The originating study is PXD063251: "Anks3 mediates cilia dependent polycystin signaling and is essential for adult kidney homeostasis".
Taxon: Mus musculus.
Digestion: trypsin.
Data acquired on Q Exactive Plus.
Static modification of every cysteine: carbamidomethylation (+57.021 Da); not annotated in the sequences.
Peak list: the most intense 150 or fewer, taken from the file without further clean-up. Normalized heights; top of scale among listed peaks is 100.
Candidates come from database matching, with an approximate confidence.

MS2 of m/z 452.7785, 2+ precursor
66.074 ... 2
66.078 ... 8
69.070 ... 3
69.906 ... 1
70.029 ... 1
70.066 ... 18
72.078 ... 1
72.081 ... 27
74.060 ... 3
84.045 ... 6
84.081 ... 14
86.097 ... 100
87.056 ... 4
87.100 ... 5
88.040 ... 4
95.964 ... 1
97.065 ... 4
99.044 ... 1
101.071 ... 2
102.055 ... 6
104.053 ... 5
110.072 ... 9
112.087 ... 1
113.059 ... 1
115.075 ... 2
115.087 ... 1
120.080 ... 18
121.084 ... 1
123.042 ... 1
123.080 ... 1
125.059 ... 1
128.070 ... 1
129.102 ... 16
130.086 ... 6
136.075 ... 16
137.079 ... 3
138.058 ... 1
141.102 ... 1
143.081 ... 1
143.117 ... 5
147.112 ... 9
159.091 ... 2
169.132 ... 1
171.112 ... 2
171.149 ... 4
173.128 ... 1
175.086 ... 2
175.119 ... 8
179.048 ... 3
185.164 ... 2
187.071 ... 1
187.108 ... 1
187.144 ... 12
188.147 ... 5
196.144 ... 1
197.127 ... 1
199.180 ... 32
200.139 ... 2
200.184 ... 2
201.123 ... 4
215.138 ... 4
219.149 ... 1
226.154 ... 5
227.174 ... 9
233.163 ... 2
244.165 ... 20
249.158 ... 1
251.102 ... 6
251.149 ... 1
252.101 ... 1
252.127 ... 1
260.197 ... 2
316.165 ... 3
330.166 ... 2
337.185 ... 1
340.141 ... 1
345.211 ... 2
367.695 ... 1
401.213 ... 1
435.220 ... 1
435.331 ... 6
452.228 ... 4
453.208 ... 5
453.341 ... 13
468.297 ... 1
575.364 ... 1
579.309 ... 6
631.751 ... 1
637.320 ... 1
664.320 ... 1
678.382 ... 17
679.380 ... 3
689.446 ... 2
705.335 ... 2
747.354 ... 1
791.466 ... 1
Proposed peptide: IIVSFTPK [0.99]
Chemical formula: C44H73N9O11 | Calculated monoisotopic mass: 903.5430 Da | Intensity explained: 61% | Cleavages seen: 6 of 7 | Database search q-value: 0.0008 | Source protein: Meiosis regulator and mRNA stability factor 1 (Marf1, Q8BJ34) | Observed mass: 903.542 Da
Annotated peaks: 70.066 (imm P) | 72.081 (imm V) | 74.060 (imm T) | 84.081 (imm K-NH3) | 86.097 (imm L/I) | 87.100 (imm L/I 13C) | 120.080 (imm F) | 121.084 (imm F 13C) | 129.102 (y1-H2O) | 130.086 (y1-NH3) | 147.112 (y1) | 187.108 (internal VS) | 199.180 (a2) | 200.184 (a2 13C) | 226.154 (y2-H2O) | 227.174 (b2) | 244.165 (y2) | 345.211 (y3) | 435.220 (internal VSFT) | 579.309 (y5) | 678.382 (y6) | 679.380 (y6 13C) | 791.466 (y7)